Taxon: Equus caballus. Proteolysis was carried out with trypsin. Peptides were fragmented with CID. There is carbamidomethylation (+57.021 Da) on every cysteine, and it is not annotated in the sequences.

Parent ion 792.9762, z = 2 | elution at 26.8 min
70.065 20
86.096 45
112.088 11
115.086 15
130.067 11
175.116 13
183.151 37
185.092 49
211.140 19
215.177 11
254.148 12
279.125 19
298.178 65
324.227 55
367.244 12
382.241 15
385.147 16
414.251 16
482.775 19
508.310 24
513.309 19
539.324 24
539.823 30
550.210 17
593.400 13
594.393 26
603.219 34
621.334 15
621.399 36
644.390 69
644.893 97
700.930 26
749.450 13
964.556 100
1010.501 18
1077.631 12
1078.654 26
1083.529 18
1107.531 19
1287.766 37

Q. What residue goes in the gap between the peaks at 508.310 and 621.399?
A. The gap equals 113.089 and corresponds to leucine or isoleucine (L/I), which has a residue mass of 113.084.

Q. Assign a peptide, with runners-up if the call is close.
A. SPLPILPSGPLPQIR - confident, 99%

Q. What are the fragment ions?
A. immonium P (70.065), immonium L/I (86.096), y1 (175.116), b2 (185.092), b3 (298.178), int(LPI) (324.227), y9^2 (482.775), b5 (508.310), y4 (513.309), y10^2 (539.324), y10^2 iso1 (539.823), a6 (593.400), b6 (621.399), y12^2 (644.390), y12^2 iso1 (644.893), y13^2 (700.930), y14^2 (749.450), y9 (964.556), y10 (1077.631), y12 (1287.766)

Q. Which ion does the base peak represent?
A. The identity of the m/z 964.556 peak is y9: the last 9 residues (PSGPLPQIR), charge 1+.